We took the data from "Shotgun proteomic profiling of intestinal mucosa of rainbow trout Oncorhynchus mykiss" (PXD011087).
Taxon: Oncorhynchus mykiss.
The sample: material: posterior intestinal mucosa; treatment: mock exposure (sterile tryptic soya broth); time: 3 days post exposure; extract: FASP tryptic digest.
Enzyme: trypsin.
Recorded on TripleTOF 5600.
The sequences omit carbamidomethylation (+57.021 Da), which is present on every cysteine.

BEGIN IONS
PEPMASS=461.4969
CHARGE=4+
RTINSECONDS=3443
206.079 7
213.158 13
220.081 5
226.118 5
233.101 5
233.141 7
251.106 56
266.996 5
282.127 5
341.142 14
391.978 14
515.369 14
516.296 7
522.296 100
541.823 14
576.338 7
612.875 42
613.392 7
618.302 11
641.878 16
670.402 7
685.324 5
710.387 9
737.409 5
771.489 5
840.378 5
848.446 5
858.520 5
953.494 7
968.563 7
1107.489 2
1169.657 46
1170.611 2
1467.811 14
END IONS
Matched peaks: 515.369 is y4; 858.520 is y7 +DVE; 612.875 is y10 2+ +PLR; 670.402 is y11 2+ +D; 1467.811 is y13 +GA; 522.296 is y14 3+ +P; 391.978 is y14 4+; 251.106 is a2; 226.118 is internal PGA; 710.387 is internal PLRDVE
Rank 1: DYPGADPLRDVEVLRK
Chance of being right: 90%
Modified residues: none; Formula: C81H131N23O26; Theoretical neutral mass: 1841.9636 Da; Explained intensity: 56%; Bond coverage: 6 of 15; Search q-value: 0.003; Residues whose order the peaks leave open: D1-Y2, G4-A5, P7-R9, D10-E12, V13-K16